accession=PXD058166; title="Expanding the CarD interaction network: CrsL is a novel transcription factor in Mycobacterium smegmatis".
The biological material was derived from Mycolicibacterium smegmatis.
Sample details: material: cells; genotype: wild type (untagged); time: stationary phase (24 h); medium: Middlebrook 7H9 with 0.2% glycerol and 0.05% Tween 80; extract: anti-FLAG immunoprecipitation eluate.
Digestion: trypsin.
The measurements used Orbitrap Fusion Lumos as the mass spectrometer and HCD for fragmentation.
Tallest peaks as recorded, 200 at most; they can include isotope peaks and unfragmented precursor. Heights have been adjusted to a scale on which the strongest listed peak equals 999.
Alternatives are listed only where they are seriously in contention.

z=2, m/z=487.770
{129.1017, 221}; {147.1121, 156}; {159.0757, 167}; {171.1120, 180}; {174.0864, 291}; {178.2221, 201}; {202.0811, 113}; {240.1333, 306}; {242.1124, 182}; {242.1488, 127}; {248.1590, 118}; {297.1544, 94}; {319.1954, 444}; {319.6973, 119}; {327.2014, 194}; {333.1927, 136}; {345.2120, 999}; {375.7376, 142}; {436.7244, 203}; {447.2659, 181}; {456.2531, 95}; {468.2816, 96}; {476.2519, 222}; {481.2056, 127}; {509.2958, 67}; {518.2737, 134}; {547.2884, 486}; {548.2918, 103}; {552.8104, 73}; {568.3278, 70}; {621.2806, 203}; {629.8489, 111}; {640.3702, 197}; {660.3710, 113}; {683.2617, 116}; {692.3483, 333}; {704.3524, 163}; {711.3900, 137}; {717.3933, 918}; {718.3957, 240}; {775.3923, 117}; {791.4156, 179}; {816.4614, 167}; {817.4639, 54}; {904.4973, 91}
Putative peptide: GTVGIAMPTK - very high
PTMs: none
Intensity explained: 53%
Bonds covered: 8 of 9
From protein: ABC transporter (MSMEG_1704, A0QT42)
Organism: Mycolicibacterium smegmatis
Observed mass: 973.525 Da
Stretches of unproven order: G1-T2
Ions assigned:
- 345.2120: y3
- 717.3933: y7
- 547.2884: y5
- 240.1333: b3-H2O
- 718.3957: y7 isotope
- 476.2519: y4
- 129.1017: y1-H2O
- 327.2014: y3-H2O
- 171.1120: internal GI
- 816.4614: y8
- 159.0757: b2
- 147.1121: y1
- 242.1488: internal GIA
- 248.1590: y2
- 660.3710: y6
- 548.2918: y5 isotope
- 297.1544: b4-H2O
- 817.4639: y8 isotope
Another precursor seems to contribute: NSPGSIIVNMSGKR, 3+, precursor 487.26. Ions: b2 202.0811, y4 447.2659, y6 692.3483, y7 791.4156, y8 904.4973